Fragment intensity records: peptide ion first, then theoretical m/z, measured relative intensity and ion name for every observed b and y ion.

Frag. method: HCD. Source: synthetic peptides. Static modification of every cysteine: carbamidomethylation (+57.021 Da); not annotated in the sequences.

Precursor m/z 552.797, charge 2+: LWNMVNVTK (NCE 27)
147.113 ... 27 (y1)
248.160 ... 55 (y2)
300.171 ... 395 (b2)
347.229 ... 27 (y3)
403.215 ... 4 (y7^2)
414.214 ... 101 (b3)
461.272 ... 96 (y4)
496.255 ... 66 (y8^2)
545.254 ... 17 (b4)
560.340 ... 136 (y5)
644.323 ... 6 (b5)
691.381 ... 168 (y6)
758.365 ... 5 (b6)
805.424 ... 1000 (y7)
857.434 ... 7 (b7)
958.482 ... 5 (b8)
991.503 ... 131 (y8)

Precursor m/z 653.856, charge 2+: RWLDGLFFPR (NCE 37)
175.119 ... 730 (y1)
272.172 ... 188 (y2)
571.299 ... 673 (b4)
628.320 ... 127 (b5)
736.414 ... 1000 (y6)
741.404 ... 404 (b6)
851.441 ... 222 (y7)
888.473 ... 376 (b7)
964.525 ... 404 (y8)
1035.541 ... 178 (b8)
1150.604 ... 437 (y9)

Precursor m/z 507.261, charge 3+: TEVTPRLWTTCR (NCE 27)
175.119 ... 7 (y1)
231.098 ... 235 (b2)
330.166 ... 20 (b3)
431.214 ... 6 (b4)
436.197 ... 6 (y3)
537.245 ... 14 (y4)
545.285 ... 115 (y8^2)
595.809 ... 273 (y9^2)
645.343 ... 1000 (y10^2)
709.864 ... 121 (y11^2)
723.324 ... 4 (y5)
836.408 ... 2 (y6)

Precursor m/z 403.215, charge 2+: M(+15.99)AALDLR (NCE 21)
175.119 ... 45 (y1)
219.080 ... 487 (b2)
258.661 ... 8 (y4^2)
288.203 ... 1000 (y2)
290.117 ... 267 (b3)
294.179 ... 24 (y5^2)
516.314 ... 423 (y4)
518.228 ... 171 (b5)
587.351 ... 727 (y5)
631.312 ... 4 (b6)
658.388 ... 219 (y6)

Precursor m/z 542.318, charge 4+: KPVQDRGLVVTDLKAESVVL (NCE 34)
132.102 ... 1000 (y1)
226.155 ... 73 (b2)
231.170 ... 272 (y2)
447.761 ... 36 (b8^2)
497.296 ... 162 (b9^2)
540.986 ... 84 (b15^3)
546.830 ... 154 (b10^2)
568.309 ... 31 (b5)
584.000 ... 75 (b16^3)
597.354 ... 96 (b11^2)
613.011 ... 74 (b17^3)
646.034 ... 42 (b18^3)
654.867 ... 781 (b12^2)
711.409 ... 640 (b13^2)
775.457 ... 148 (b14^2)
810.975 ... 115 (b15^2)
875.497 ... 92 (b16^2)
921.520 ... 52 (y17^2)
1092.652 ... 36 (b10)
1308.727 ... 68 (b12)
1421.811 ... 46 (b13)

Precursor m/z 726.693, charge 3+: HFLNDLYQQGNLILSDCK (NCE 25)
285.135 ... 79 (b2)
307.143 ... 178 (y2)
314.148 ... 28 (b5^2)
368.189 ... 20 (y6^2)
370.690 ... 81 (b6^2)
422.170 ... 121 (y3)
452.222 ... 186 (b7^2)
509.202 ... 435 (y4)
516.251 ... 91 (b8^2)
574.292 ... 61 (y10^2)
580.280 ... 142 (b9^2)
608.791 ... 158 (b10^2)
622.286 ... 716 (y5)
627.289 ... 313 (b5)
638.322 ... 95 (y11^2)
665.812 ... 130 (b11^2)
719.853 ... 48 (y12^2)
722.354 ... 1000 (b12^2)
735.371 ... 587 (y6)
740.373 ... 997 (b6)
778.896 ... 34 (b13^2)
835.438 ... 24 (b14^2)
848.455 ... 175 (y7)
903.436 ... 612 (b7)
962.498 ... 153 (y8)
1019.519 ... 615 (y9)
1031.495 ... 289 (b8)
1147.578 ... 317 (y10)
1159.553 ... 97 (b9)
1216.575 ... 18 (b10)
1275.636 ... 95 (y11)
1330.617 ... 96 (b11)
1443.702 ... 60 (b12)

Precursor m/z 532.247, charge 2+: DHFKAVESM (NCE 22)
150.058 ... 398 (y1)
237.090 ... 842 (y2)
253.093 ... 937 (b2)
349.685 ... 28 (b6^2)
366.133 ... 192 (y3)
400.162 ... 239 (b3)
414.206 ... 260 (b7^2)
457.722 ... 708 (b8^2)
474.734 ... 461 (y8^2)
528.257 ... 104 (b4)
536.238 ... 36 (y5)
599.294 ... 143 (b5)
664.333 ... 307 (y6)
698.362 ... 381 (b6)
811.402 ... 1000 (y7)
827.405 ... 849 (b7)
914.437 ... 268 (b8)